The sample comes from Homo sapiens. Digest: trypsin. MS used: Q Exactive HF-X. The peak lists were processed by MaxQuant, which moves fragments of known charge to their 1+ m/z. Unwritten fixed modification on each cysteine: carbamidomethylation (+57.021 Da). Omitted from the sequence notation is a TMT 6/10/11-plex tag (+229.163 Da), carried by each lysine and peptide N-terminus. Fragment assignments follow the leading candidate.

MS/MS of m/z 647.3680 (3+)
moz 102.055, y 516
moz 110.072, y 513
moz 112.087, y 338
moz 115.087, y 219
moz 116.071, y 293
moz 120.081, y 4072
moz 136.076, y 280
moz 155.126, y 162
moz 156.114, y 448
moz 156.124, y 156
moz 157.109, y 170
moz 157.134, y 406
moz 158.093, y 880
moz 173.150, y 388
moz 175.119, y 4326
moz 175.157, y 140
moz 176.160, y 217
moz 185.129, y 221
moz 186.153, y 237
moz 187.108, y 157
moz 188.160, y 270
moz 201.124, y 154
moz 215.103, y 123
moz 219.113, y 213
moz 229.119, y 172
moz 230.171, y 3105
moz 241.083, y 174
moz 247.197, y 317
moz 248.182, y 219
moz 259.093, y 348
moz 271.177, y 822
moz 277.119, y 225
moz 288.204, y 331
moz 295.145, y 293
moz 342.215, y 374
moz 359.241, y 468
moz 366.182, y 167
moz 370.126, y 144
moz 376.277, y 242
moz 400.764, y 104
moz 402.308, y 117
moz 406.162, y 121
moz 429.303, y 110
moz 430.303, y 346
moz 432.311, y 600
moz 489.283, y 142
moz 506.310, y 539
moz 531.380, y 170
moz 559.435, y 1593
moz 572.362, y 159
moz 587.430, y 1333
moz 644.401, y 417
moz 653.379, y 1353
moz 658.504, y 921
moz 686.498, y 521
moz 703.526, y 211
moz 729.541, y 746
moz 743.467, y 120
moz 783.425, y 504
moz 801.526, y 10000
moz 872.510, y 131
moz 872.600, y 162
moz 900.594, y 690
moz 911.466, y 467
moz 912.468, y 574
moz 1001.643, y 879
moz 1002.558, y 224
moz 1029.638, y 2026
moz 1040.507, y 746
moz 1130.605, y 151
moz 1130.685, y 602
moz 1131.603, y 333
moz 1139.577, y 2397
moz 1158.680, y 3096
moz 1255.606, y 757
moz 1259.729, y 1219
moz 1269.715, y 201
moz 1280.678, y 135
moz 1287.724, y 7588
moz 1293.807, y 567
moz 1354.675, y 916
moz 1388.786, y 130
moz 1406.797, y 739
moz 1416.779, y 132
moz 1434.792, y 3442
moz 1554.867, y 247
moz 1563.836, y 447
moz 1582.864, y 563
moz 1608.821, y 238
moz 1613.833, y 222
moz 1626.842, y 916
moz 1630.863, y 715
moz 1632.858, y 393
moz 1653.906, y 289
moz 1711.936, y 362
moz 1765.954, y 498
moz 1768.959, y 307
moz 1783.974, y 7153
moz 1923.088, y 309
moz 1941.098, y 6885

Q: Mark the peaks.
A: 175.119 [y1]; 288.204 [y2]; 359.241 [y3]; 506.310 [y4]; 653.379 [y5]; 911.466 [y7]; 1040.507 [y8]; 1139.577 [y9]; 587.430 [b1]; 686.498 [b2]; 801.526 [b3]; 900.594 [b4]; 1029.638 [b5]; 1158.680 [b6]; 1287.724 [b7]; 1434.792 [b8]; 157.109 [y1-H2O]; 158.093 [y1-NH3]; 271.177 [y2-NH3]; 342.215 [y3-NH3]; 489.283 [y4-NH3]; 1269.715 [b7-H2O]; 1416.779 [b8-H2O]; 559.435 [a1]; 658.504 [a2]; 872.600 [a4]; 1001.643 [a5]; 1130.685 [a6]; 1259.729 [a7]; 1406.797 [a8]; 157.134 [internal AL-CO]; 185.129 [internal AL]; 187.108 [internal VD-CO]; 201.124 [internal VE-CO]; 215.103 [internal VD]; 219.113 [internal FA]; 229.119 [internal VE]; 241.083 [internal EE-H2O]; 259.093 [internal EE]; 277.119 [internal EF]; 295.145 [internal FF]; 366.182 [internal FFA]; 406.162 [internal EEF]; 102.055 [Imm-E]; 112.087 [Imm-R-NH3]; 120.081 [Imm-F]; 230.171 [tag ion]

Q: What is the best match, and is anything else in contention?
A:
1. KVDVEEEFFALR (prob. 0.99)

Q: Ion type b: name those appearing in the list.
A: b1, b2, b3, b4, b5, b6, b7 and b8.

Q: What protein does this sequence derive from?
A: Proliferation marker protein Ki-67 (MKI67, P46013), residues 1517 to 1528.